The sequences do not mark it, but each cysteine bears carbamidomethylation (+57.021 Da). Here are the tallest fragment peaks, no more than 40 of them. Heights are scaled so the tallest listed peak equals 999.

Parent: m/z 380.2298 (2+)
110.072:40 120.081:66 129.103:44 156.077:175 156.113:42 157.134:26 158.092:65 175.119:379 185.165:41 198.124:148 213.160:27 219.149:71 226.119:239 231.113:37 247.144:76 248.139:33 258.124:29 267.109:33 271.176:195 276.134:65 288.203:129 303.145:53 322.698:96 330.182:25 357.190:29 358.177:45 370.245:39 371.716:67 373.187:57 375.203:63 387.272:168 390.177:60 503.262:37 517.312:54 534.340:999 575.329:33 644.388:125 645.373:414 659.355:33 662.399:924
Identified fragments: y1 175.119 | y2 288.203 | y3 387.272 | b2 231.113 | b4 373.187 | y1-NH3 158.092 | y2-NH3 271.176 | y3-NH3 370.245 | prec-NH3^2 371.716
Best candidate: VMAAVLR, possible; VMAAVIR, possible
Mass alone cannot separate the I and L versions.

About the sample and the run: The sample material stems from Moorella thermoacetica ATCC 39073. Experimental condition: strain: ATCC 39073. The peptides result from digestion with trypsin. Note that the data were acquired on Orbitrap Fusion Lumos with HCD fragmentation.